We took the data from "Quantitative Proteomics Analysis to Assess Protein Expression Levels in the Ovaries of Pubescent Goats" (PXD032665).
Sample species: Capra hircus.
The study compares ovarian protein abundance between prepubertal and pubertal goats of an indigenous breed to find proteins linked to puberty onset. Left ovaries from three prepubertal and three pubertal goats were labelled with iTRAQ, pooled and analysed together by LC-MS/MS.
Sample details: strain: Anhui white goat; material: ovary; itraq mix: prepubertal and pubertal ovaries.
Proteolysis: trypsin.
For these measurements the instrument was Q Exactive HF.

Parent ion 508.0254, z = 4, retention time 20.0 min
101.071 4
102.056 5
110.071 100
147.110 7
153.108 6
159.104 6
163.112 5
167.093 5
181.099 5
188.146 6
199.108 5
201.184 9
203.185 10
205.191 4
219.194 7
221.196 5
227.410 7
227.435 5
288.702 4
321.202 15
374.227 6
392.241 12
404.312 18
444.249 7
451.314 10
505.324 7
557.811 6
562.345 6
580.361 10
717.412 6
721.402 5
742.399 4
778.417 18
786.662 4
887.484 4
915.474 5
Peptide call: [+304.2054]-SLSEGHPTAQHEK[+304.2054] (almost certain)
PTMs: an iTRAQ 8-plex tag on the N-terminus and an iTRAQ 8-plex tag on K13
Precursor error: -6.1 ppm
Intensity explained: 56%
Cleavages seen: 8 of 12
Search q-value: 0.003
Precursor neutral mass: 2028.072 Da
Stretches of unproven order: S3-E4, P7-Q10
Ion assignments:
* 451.314 = y1
* 580.361 = y2
* 717.412 = y3
* 557.811 = y7²⁺
* 392.241 = b1
* 505.324 = b2
* 721.402 = b4
* 778.417 = b5
* 915.474 = b6
* 562.345 = y2-H2O
* 887.484 = a6
* 101.071 = Q immonium
* 110.071 = H immonium